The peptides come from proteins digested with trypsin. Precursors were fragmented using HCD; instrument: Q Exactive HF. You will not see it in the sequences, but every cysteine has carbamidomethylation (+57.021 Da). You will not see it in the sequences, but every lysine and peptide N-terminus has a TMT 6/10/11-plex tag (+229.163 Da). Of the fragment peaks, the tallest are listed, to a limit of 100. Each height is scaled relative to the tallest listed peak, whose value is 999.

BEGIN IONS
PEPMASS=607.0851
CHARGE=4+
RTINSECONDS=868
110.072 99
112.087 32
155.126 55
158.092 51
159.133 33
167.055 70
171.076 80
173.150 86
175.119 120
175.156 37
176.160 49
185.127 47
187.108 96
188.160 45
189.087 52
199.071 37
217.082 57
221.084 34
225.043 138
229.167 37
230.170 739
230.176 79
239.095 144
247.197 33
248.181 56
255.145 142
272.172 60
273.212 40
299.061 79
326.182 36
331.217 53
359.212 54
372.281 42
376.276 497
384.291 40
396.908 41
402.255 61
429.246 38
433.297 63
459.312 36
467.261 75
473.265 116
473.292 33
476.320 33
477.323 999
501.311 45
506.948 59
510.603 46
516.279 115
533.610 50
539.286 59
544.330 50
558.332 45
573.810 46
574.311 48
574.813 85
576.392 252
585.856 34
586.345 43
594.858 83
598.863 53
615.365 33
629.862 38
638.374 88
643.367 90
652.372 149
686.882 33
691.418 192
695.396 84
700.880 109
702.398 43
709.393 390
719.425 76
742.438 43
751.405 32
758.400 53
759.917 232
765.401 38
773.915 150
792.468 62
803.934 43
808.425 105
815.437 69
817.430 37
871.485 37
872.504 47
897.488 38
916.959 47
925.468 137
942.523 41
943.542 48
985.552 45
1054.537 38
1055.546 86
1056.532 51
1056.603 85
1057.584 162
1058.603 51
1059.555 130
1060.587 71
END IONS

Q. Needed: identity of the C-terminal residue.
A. Lysine (K)

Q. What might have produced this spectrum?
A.
  KREENTSNESTDVTK (high, 99%)

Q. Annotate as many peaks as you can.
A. 477.323 is y2+; 230.170 is cleaved tag; 376.276 is y1+; 709.393 is b8++; 576.392 is y3+; 691.418 is y4+; 773.915 is b9++; 652.372 is b7++; 925.468 is b12++; 473.265 is b8+++; 516.279 is b9+++; 700.880 is b8-NH3++; 808.425 is b10-H2O++; 643.367 is b7-H2O++; 792.468 is y5+; 916.959 is b12-NH3++; 501.311 is b4++; 558.332 is b5++; 765.401 is b9-NH3++; 817.430 is b10++; 459.312 is y2-H2O+; 112.087 is Imm-R-NH3

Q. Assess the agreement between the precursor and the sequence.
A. theoretical_mz=607.0839; error=+2.0 ppm.